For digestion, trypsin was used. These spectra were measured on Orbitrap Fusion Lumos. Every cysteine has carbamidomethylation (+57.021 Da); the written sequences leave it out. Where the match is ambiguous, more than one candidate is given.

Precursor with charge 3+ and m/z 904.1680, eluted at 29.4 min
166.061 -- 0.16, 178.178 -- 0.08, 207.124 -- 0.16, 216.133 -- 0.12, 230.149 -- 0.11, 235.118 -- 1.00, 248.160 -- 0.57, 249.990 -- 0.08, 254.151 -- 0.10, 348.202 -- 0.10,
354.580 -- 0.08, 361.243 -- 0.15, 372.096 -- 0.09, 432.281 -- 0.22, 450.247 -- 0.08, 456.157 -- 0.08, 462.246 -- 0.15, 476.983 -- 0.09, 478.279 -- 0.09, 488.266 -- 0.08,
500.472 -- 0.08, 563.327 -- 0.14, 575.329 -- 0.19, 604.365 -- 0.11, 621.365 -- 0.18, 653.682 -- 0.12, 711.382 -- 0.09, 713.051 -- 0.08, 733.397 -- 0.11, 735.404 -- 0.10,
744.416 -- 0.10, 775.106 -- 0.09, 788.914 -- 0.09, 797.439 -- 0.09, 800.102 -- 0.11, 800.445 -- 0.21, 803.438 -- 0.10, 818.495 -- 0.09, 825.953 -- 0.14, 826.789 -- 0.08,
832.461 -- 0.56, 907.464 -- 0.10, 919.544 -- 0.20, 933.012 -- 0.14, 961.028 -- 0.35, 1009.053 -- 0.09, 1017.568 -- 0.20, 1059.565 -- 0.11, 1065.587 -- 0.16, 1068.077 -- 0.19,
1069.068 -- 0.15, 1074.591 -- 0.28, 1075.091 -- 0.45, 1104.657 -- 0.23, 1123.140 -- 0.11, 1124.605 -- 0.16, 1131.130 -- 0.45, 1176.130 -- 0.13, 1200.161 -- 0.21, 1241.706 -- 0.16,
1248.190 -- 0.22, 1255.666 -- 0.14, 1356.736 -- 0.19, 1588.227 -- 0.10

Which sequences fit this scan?
SKPHLNIGTIGHVDHGKTTLTAAITK - 99%

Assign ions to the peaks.
248.16 [y2]; 361.24 [y3]; 432.28 [y4]; 604.37 [y6]; 818.50 [y8]; 919.54 [y9]; 1104.66 [y11]; 1241.71 [y12]; 621.37 [y12++]; 1356.74 [y13]; 961.03 [y19++]; 1017.57 [y20++]; 1074.59 [y21++]; 1131.13 [y22++]; 1248.19 [y24++]; 832.46 [y24+++]; 216.13 [b2]; 450.25 [b4]; 563.33 [b5]; 735.40 [b14++]; 230.15 [y2-H2O]; 1009.05 [y20-NH3++]; 1065.59 [y21-H2O++]; 207.12 [PH-CO internal]; 235.12 [PH internal]; 348.20 [PHL internal]; 462.25 [PHLN internal]; 478.28 [HLNI internal]; 575.33 [PHLNI internal]; 1075.09 [y21++ 13C]